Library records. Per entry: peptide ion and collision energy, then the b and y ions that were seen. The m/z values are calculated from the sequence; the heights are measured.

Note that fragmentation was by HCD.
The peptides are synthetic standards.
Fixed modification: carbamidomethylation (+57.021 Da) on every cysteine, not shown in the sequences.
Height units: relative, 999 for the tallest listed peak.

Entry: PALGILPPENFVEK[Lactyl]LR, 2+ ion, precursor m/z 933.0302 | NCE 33
"169.0972","113" b2
"175.1190","50" y1
"282.1812","85" b3
"288.2030","12" y2
"339.2027","262" b4
"452.2867","236" b5
"488.3191","17" y3
"565.3708","67" b6
"602.3220","18" y9(2+)
"617.3617","19" y4
"650.8484","191" y10(2+)
"662.4236","7" b7
"716.4301","5" y5
"863.4985","8" y6
"977.5414","85" y7
"1106.5841","23" y8
"1203.6368","103" y9
"1300.6896","999" y10
"1413.7737","209" y11
"1526.8577","21" y12
"1583.8792","47" y13
"1696.9633","13" y14

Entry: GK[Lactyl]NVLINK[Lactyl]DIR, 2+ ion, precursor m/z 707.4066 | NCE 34
"175.1190","110" y1
"258.1448","459" b2
"288.2030","375" y2
"359.1981","9" y5(2+)
"372.1878","435" b3
"403.2299","70" y3
"471.2562","172" b4
"584.3402","40" b5
"603.3461","57" y4
"697.4243","16" b6
"717.3890","437" y5
"830.4730","646" y6
"943.5571","999" y7
"1011.5833","5" b8
"1042.6255","293" y8
"1156.6685","631" y9

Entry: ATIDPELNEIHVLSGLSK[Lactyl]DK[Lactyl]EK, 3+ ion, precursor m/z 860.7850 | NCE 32
"147.1128","492" y1
"173.0921","999" b2
"276.1554","206" y2
"286.1761","105" b3
"396.2109","73" y5(2+)
"401.2031","245" b4
"476.2715","281" y3
"496.2690","63" y7(2+)
"498.2558","46" b5
"568.2957","20" y9(2+)
"627.2985","18" b6
"666.8433","42" b12(2+)
"674.3719","60" y11(2+)
"723.3854","80" b13(2+)
"742.9014","88" y12(2+)
"791.4146","76" y5
"863.9647","34" y14(2+)
"878.4465","432" y6
"920.9862","127" y15(2+)
"977.5282","85" y16(2+)
"1042.0496","434" y17(2+)
"1048.5521","203" y8
"1090.5759","801" y18(2+)
"1135.5841","367" y9
"1148.0894","542" y19(2+)
"1204.6313","197" y20(2+)
"1248.6682","623" y10
"1347.7366","99" y11
"1484.7955","130" y12
"1597.8795","38" y13

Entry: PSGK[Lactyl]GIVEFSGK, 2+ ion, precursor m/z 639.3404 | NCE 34
"147.1128","256" y1
"185.0921","372" b2
"204.1343","342" y2
"242.1135","82" b3
"291.1663","491" y3
"438.2347","453" y4
"442.2296","264" b4
"499.2511","185" b5
"518.7873","76" y9(2+)
"567.2773","484" y5
"612.3351","230" b6
"666.3457","494" y6
"711.4036","165" b7
"779.4298","163" y7
"836.4512","999" y8
"840.4462","105" b8
"1036.5674","153" y9
"1093.5887","585" y10
"1180.6208","798" y11

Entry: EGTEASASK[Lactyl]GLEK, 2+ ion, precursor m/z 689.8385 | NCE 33
"147.1128","129" y1
"187.0713","126" b2
"276.1554","108" y2
"288.1190","112" b3
"389.2395","70" y3
"402.7267","13" y7(2+)
"417.1616","24" b4
"446.2609","348" y4
"488.1987","12" b5
"596.8064","12" y11(2+)
"646.3770","277" y5
"733.4091","464" y6
"804.4462","421" y7
"891.4782","999" y8
"962.5153","701" y9
"1091.5579","200" y10
"1192.6056","29" y11
"1249.6271","12" y12

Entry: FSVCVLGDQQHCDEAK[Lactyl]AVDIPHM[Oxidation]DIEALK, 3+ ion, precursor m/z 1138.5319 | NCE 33
"147.1128","204" y1
"235.1077","316" b2
"331.2340","173" y3
"460.2766","137" y4
"535.2710","434" y9(2+)
"573.3607","159" y5
"835.4230","110" y7
"972.4819","106" y8
"1069.5347","999" y9
"1182.6188","163" y10
"1297.6456","305" y11
"1396.7141","145" y12

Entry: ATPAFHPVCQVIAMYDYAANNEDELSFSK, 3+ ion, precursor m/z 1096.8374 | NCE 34
"147.1128","999" y1
"173.0921","309" b2
"234.1448","460" y2
"468.2453","471" y4
"581.3293","349" y5
"825.3989","389" y7
"954.4415","425" y8
"1182.5273","419" y10
"1208.5881","878" b11
"1392.7092","543" b13

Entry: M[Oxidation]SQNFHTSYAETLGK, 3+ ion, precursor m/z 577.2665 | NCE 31
"147.1128","770" y1
"204.1343","819" y2
"209.6366","10" y4(2+)
"235.0747","91" b2
"309.6765","29" y6(2+)
"317.2183","398" y3
"363.1333","132" b3
"381.1554","136" b6(2+)
"418.2660","354" y4
"431.6793","31" b7(2+)
"434.7242","179" y8(2+)
"475.1953","7" b8(2+)
"477.1762","69" b4
"485.2480","68" y9(2+)
"547.3086","400" y5
"553.7775","199" y10(2+)
"556.7269","8" b9(2+)
"618.3457","554" y6
"624.2446","79" b5
"627.3117","33" y11(2+)
"684.3331","549" y12(2+)
"707.2906","19" b12(2+)
"748.3624","25" y13(2+)
"761.3035","7" b6
"781.4091","125" y7
"791.8784","97" y14(2+)
"862.3512","6" b7
"868.4411","999" y8
"969.4888","231" y9
"1106.5476","69" y10
"1253.6161","9" y11
"1413.5740","8" b12